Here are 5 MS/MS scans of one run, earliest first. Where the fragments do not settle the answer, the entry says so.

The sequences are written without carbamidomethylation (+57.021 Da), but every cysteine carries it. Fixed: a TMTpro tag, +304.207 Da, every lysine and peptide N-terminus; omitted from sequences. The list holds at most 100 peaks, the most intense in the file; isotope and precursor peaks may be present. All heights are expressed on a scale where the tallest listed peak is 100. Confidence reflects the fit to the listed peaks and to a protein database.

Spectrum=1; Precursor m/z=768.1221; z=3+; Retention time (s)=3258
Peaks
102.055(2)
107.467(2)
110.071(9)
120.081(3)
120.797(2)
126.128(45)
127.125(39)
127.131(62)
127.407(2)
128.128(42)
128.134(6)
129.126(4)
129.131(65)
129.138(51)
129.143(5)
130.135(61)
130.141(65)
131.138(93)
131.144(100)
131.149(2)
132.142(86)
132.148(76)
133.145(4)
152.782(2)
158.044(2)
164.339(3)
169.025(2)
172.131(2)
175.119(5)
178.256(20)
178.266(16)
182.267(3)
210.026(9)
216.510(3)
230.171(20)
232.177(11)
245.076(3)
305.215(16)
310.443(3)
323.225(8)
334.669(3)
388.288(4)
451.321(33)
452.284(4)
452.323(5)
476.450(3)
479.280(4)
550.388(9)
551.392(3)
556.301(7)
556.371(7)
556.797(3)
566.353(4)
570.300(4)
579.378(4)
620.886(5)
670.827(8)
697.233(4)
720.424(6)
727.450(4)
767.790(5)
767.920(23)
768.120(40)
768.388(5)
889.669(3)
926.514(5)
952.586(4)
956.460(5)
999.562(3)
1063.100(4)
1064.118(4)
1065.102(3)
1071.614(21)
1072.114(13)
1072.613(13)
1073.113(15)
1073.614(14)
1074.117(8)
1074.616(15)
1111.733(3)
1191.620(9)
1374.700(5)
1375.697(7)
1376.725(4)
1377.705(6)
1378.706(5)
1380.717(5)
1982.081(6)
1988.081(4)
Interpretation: SSLQENLDLKDK [75%]
Peak identities:
mz,ion
131.14,reporter ion
131.14,reporter ion
132.14,reporter ion
132.15,reporter ion
129.13,reporter ion
130.14,reporter ion
127.13,reporter ion
130.14,reporter ion
129.14,reporter ion
126.13,reporter ion
128.13,reporter ion
768.12,prec(3+)
127.13,reporter ion
451.32,y1
305.22,tag ion
1191.62,b8
556.37,y4(2+)
720.42,b4
128.13,reporter ion
129.14,reporter ion
452.32,y1 iso1
926.51,b11(2+)
129.13,reporter ion
727.45,y7(2+)
479.28,b2
566.35,y2
133.15,reporter ion
1111.73,y4
102.06,imm. E
131.15,reporter ion

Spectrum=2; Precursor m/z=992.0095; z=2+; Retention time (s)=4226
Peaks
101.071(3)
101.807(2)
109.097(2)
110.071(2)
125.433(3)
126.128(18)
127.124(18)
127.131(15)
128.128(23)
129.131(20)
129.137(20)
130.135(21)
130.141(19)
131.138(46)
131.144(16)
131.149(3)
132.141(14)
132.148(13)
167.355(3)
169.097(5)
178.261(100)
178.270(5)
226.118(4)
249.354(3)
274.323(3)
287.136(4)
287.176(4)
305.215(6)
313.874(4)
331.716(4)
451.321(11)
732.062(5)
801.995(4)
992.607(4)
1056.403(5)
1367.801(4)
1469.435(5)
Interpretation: unidentified

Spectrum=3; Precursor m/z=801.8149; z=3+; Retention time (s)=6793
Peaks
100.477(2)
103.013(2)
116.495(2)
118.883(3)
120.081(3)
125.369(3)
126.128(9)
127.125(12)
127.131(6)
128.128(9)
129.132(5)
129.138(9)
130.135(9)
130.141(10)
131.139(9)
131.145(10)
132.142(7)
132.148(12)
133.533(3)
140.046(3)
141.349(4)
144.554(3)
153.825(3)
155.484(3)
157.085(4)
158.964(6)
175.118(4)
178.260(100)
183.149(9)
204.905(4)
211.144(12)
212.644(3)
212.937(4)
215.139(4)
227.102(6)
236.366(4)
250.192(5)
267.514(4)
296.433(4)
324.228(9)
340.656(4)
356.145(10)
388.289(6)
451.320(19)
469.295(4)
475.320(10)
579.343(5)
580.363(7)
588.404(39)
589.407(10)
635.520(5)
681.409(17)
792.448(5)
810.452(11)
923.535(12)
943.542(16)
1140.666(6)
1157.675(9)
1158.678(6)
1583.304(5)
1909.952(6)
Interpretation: no confident match

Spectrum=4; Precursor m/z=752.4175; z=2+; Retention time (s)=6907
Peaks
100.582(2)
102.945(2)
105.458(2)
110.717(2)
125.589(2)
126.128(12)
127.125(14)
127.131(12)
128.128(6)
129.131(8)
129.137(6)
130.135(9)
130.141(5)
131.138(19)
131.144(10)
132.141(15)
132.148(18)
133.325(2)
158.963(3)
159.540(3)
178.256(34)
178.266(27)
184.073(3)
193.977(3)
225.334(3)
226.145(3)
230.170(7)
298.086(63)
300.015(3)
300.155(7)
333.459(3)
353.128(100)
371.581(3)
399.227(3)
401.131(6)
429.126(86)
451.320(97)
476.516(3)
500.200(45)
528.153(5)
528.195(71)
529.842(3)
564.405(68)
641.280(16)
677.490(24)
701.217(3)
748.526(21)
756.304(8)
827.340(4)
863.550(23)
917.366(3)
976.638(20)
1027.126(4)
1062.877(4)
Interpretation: unassigned

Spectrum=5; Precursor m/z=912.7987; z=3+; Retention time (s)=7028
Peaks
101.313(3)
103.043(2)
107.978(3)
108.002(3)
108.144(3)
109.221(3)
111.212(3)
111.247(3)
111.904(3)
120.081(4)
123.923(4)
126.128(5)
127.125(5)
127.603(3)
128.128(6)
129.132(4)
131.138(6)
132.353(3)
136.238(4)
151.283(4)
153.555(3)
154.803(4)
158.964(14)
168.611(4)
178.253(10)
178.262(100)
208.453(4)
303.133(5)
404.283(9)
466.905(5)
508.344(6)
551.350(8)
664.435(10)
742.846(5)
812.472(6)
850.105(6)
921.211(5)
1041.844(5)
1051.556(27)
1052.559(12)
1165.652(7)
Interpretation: none found

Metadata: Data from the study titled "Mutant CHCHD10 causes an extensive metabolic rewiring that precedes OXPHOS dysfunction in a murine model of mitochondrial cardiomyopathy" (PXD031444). Origin (species): Mus musculus. The sample: material: heart. Protease: trypsin. Peptides were fragmented with HCD and the spectra were recorded on Orbitrap Fusion Lumos.